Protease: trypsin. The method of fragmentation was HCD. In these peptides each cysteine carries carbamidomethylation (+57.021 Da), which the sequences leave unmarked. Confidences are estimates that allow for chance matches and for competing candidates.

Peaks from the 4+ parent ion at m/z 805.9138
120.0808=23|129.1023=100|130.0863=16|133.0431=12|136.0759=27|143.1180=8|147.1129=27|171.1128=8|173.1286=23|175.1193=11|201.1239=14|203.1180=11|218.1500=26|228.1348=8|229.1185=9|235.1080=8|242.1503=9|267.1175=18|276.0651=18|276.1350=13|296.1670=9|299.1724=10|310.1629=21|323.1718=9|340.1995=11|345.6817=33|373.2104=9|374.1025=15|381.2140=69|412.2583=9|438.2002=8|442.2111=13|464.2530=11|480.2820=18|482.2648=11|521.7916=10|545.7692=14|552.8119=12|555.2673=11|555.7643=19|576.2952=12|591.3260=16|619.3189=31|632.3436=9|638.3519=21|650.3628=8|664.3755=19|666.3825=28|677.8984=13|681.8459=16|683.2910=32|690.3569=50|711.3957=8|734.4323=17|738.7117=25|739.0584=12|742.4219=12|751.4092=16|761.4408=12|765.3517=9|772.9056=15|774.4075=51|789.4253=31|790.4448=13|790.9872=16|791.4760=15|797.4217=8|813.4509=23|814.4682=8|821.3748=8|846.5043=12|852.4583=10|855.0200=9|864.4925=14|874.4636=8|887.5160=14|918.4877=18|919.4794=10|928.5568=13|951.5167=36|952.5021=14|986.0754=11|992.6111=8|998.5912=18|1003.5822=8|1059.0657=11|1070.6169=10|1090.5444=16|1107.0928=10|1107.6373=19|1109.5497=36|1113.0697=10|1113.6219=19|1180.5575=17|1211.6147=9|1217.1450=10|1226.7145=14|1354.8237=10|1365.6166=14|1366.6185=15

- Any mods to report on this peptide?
  Yes. To report: cyclisation to pyroglutamate on the N-terminus.

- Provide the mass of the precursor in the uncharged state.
  Computed: 3219.626 Da. Method: (m/z − 1.00728) × 4.

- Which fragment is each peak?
  147.1129: y1 +K, 218.1500: y2 +A, 381.2140: y3 +Y, 480.2820: y4 +V, 666.3825: y6 +SV, 813.4509: y7 +F, 734.4323: y13(2+), 482.2648: b4, 619.3189: b5 +H, 310.1629: b5(2+), 690.3569: b6 +A, 345.6817: b6(2+), 789.4253: b7 +V, 683.2910: b12(2+), 129.1023: y1-H2O, 130.0863: y1-NH3, 201.1239: y2-NH3, 464.2530: b4-H2O, 591.3260: a5, 120.0808: imm. F, 133.0431: imm. C(cam), 136.0759: imm. Y

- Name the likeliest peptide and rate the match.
  (-17.03)-QLKEHAVEGDCDFQLLKLDGKFSVVYAK, confident

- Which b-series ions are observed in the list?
  b4, b5, b6, b7 and b12.

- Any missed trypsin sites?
  3 skipped, after K3, K17 and K21.

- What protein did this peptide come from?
  Alpha-2-HS-glycoprotein (AHSG, P02765), residues 104 to 131.

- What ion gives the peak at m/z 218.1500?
  The identity of the m/z 218.1500 peak is y2: the last 2 residues (AK), charge 1+.